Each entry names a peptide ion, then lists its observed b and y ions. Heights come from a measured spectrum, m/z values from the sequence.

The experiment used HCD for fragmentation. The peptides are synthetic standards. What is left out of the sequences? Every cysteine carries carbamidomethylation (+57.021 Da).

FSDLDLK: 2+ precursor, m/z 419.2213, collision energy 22
147.113 : 496 (y1)
235.108 : 2366 (b2)
260.197 : 3186 (y2)
345.687 : 31 (y6²⁺)
350.135 : 530 (b3)
375.224 : 394 (y3)
463.219 : 178 (b4)
488.308 : 914 (y4)
578.246 : 1060 (b5)
603.335 : 6230 (y5)
690.367 : 10000 (y6)

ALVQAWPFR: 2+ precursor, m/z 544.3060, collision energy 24
175.119 : 483 (y1)
185.128 : 7178 (b2)
284.197 : 2905 (b3)
303.163 : 91 (y4²⁺)
322.187 : 350 (y2)
402.711 : 1833 (y6²⁺)
412.255 : 1231 (b4)
419.240 : 7056 (y3)
452.245 : 6396 (y7²⁺)
483.293 : 2100 (b5)
508.787 : 430 (y8²⁺)
605.319 : 7085 (y4)
669.372 : 1085 (b6)
676.357 : 9937 (y5)
766.425 : 113 (b7)
804.415 : 10000 (y6)
903.484 : 4519 (y7)
913.493 : 68 (b8)
1016.568 : 28 (y8)

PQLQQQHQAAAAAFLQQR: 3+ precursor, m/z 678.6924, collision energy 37
175.119 : 2874 (y1)
226.119 : 10000 (b2)
303.178 : 1072 (y2)
339.203 : 2030 (b3)
430.722 : 2303 (b7²⁺)
431.236 : 2556 (y3)
467.261 : 1532 (b4)
494.752 : 3420 (b8²⁺)
530.270 : 1980 (b9²⁺)
544.320 : 2417 (y4)
565.789 : 1635 (b10²⁺)
587.820 : 176 (y11²⁺)
595.320 : 915 (b5)
601.307 : 984 (b11²⁺)
636.826 : 302 (b12²⁺)
656.349 : 804 (y12²⁺)
691.389 : 3408 (y5)
723.378 : 1362 (b6)
762.426 : 4224 (y6)
784.408 : 215 (y14²⁺)
833.463 : 4429 (y7)
848.437 : 197 (y15²⁺)
860.437 : 1078 (b7)
904.500 : 4739 (y8)
904.979 : 401 (y16²⁺)
975.537 : 5024 (y9)
1046.574 : 6724 (y10)
1059.533 : 203 (b9)
1174.633 : 2864 (y11)
1311.692 : 1328 (y12)
1439.750 : 327 (y13)

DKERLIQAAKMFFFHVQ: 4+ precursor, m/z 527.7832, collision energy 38
147.076 : 10000 (y1)
244.129 : 683 (b2)
246.145 : 3269 (y2)
265.140 : 759 (b4²⁺)
321.682 : 727 (b5²⁺)
378.224 : 552 (b6²⁺)
383.204 : 3220 (y3)
442.253 : 1161 (b7²⁺)
477.772 : 1215 (b8²⁺)
513.291 : 792 (b9²⁺)
529.273 : 1204 (b4)
530.272 : 2976 (y4)
642.357 : 1699 (b5)
642.858 : 1681 (b11²⁺)
677.341 : 2717 (y5)
677.342 : 2717 (y11²⁺)
716.392 : 958 (b12²⁺)
755.441 : 1366 (b6)
789.927 : 1383 (b13²⁺)
824.409 : 2788 (y6)
863.461 : 622 (b14²⁺)
883.500 : 862 (b7)
954.537 : 1470 (b8)
955.449 : 778 (y7)
1025.574 : 2673 (b9)

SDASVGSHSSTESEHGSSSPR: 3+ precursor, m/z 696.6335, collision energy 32
203.066 : 2612 (b2)
274.103 : 2317 (b3)
361.135 : 1710 (b4)
364.178 : 3833 (y7²⁺)
472.215 : 1730 (y9²⁺)
590.289 : 5137 (y6)
674.292 : 2463 (y13²⁺)
727.348 : 1786 (y7)
742.822 : 3721 (y14²⁺)
814.848 : 10000 (y16²⁺)
864.383 : 1925 (y17²⁺)
907.899 : 1523 (y18²⁺)
943.417 : 1326 (y19²⁺)
943.423 : 1326 (y9)

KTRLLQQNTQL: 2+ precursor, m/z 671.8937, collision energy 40
132.102 : 2951 (y1)
260.160 : 2297 (y2)
370.742 : 2552 (b6²⁺)
386.251 : 5204 (b3)
491.793 : 2484 (b8²⁺)
499.335 : 3245 (b4)
612.419 : 6848 (b5)
740.478 : 10000 (b6)
868.536 : 6644 (b7)
982.579 : 5901 (b8)

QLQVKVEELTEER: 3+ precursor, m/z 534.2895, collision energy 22
175.119 : 894 (y1)
242.150 : 3152 (b2)
267.630 : 3528 (y4²⁺)
304.162 : 3560 (y2)
324.172 : 2900 (y5²⁺)
370.208 : 886 (b3)
388.693 : 570 (y6²⁺)
413.245 : 597 (b7²⁺)
433.204 : 5542 (y3)
477.766 : 895 (b8²⁺)
566.796 : 7349 (y9²⁺)
584.832 : 238 (b10²⁺)
616.330 : 6104 (y10²⁺)
647.336 : 7173 (y5)
680.359 : 10000 (y11²⁺)
736.901 : 1724 (y12²⁺)
776.378 : 3669 (y6)
905.421 : 1476 (y7)
954.525 : 613 (b8)
1004.490 : 526 (y8)
1067.609 : 178 (b9)

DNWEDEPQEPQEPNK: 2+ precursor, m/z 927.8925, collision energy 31
147.113 : 222 (y1)
230.077 : 1713 (b2)
261.156 : 355 (y2)
358.208 : 4465 (y3)
416.156 : 1591 (b3)
487.251 : 631 (y4)
533.762 : 408 (y9²⁺)
545.199 : 969 (b4)
598.283 : 84 (y10²⁺)
615.310 : 131 (y5)
660.226 : 722 (b5)
712.362 : 7949 (y6)
789.269 : 784 (b6)
813.358 : 401 (y13²⁺)
841.405 : 987 (y7)
969.464 : 320 (y8)
1014.380 : 296 (b8)
1066.516 : 10000 (y9)
1143.422 : 657 (b9)
1195.559 : 1212 (y10)
1310.586 : 2561 (y11)
1439.629 : 1177 (y12)
1497.576 : 83 (b12)

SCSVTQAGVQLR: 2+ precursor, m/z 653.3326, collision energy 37
175.119 : 3694 (y1)
248.070 : 3147 (b2)
288.203 : 710 (y2)
335.102 : 1388 (b3)
416.262 : 1116 (y3)
572.352 : 3813 (y5)
643.389 : 4023 (y6)
771.447 : 3320 (y7)
872.495 : 10000 (y8)
971.563 : 2197 (y9)
1058.595 : 4683 (y10)

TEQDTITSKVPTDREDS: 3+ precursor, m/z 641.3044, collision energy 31
106.050 : 167 (y1)
221.077 : 79 (y2)
231.098 : 3513 (b2)
359.156 : 438 (b3)
410.178 : 2421 (y7²⁺)
459.712 : 257 (y8²⁺)
474.183 : 266 (b4)
506.221 : 580 (y4)
523.759 : 181 (y9²⁺)
567.275 : 373 (y10²⁺)
575.231 : 234 (b5)
617.799 : 1204 (y11²⁺)
621.247 : 213 (y5)
674.341 : 757 (y12²⁺)
688.315 : 262 (b6)
722.295 : 715 (y6)
724.865 : 1249 (y13²⁺)
782.378 : 2324 (y14²⁺)
789.362 : 233 (b7)
819.348 : 10000 (y7)
846.408 : 4238 (y15²⁺)
851.418 : 107 (b15²⁺)
876.395 : 182 (b8)
910.929 : 615 (y16²⁺)
918.416 : 1615 (y8)
1004.490 : 199 (b9)
1046.511 : 370 (y9)
1103.558 : 174 (b10)
1133.543 : 548 (y10)
1234.591 : 662 (y11)

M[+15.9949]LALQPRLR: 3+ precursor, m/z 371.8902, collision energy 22
175.119 : 114 (y1)
222.656 : 7 (y3²⁺)
261.127 : 518 (b2)
271.182 : 1213 (y4²⁺)
288.203 : 41 (y2)
332.164 : 219 (b3)
335.211 : 858 (y5²⁺)
391.753 : 2489 (y6²⁺)
427.272 : 10000 (y7²⁺)
445.248 : 12 (b4)
483.814 : 2517 (y8²⁺)
541.357 : 83 (y4)
669.415 : 10 (y5)